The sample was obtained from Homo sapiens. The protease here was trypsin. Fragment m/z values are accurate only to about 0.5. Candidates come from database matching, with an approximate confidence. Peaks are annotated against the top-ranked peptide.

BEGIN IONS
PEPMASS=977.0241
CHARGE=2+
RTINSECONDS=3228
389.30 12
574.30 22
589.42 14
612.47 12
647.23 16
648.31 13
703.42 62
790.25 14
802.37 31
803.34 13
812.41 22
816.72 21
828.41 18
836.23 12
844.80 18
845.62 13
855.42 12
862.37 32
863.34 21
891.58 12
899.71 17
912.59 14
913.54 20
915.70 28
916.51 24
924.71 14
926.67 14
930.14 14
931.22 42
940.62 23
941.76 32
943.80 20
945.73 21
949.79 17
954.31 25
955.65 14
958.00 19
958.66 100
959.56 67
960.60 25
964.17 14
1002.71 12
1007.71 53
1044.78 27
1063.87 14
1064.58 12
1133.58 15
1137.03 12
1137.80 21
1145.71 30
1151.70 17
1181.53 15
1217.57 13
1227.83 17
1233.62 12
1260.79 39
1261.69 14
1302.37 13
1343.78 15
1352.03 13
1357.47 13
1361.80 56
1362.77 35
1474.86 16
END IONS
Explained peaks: 389.30 y3 +LEK | 589.42 y5 +SL | 703.42 y6 +N | 802.37 y7 +V | 915.70 y8 +L | 1044.78 y9 +Q[Deamidated] | 1145.71 y10 +T | 1260.79 y11 +D | 1361.80 y12 +T | 1474.86 y13 +I | 926.67 y16^2 +YLT | 1151.70 b10 | 1343.78 y12-18 | 574.30 b5-18 | 891.58 b8-18 | 1133.58 b10-18 | 1233.62 b11-17 | 803.34 y7 iso1 | 1261.69 y11 iso1 | 1362.77 y12 iso1
Best match: TYLTITDTQ[Deamidated]LVNSLLEK
Confidence in the match: near certain
Alternative assignments: nothing close
Mods: deamidation on Q9; Chemical formula: C87H145N19O31; Calculated monoisotopic mass: 1952.0354 Da; Intensity explained: 34%; Bonds covered: 11 of 16; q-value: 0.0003; Source protein: RRP12-like protein (RRP12, Q5JTH9); Residues: 719-735; Residues the ladder does not order: Y2-T4, S13-L14, L15-K17